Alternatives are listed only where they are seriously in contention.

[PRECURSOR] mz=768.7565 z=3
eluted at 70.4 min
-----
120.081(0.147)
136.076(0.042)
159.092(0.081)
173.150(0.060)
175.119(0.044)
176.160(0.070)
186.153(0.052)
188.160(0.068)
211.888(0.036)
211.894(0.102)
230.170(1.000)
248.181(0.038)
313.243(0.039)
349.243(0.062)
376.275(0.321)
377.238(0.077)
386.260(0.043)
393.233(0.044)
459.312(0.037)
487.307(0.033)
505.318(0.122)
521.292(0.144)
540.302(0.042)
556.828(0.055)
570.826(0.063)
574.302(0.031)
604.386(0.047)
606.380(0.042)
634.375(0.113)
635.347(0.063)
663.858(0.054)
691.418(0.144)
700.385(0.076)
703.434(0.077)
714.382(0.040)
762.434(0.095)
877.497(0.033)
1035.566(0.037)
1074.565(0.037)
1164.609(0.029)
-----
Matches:
1) (+229.16)-FYK(+229.16)NEEGTWSVEK(+229.16) | confident, 99%
Modified residues: a TMT 6/10/11-plex tag on the N-terminus, a TMT 6/10/11-plex tag on K3 and a TMT 6/10/11-plex tag on K13
Formula: C98[13C]12H165N20[15N]3O30
Theoretical neutral mass: 2303.2406 Da
Explained intensity: 65%
Organism: Mus musculus
Precursor neutral mass: 2303.248 Da
Fragment annotation:
120.081,Imm-F
136.076,Imm-Y
159.092,Imm-W
230.170,whole tag
349.243,a1
376.275,y1
377.238,b1
487.307,y2-H2O
505.318,y2
540.302,b2
570.826,b5^2
604.386,y3
635.347,b6^2
663.858,b7^2
691.418,y4
714.382,b8^2
877.497,y5
1035.566,y7
1164.609,y8

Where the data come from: Species: Mus musculus. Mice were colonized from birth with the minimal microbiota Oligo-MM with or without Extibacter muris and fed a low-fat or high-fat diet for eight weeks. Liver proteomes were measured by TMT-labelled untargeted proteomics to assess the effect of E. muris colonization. The proteins were cleaved with trypsin. Data acquired on Q Exactive HF.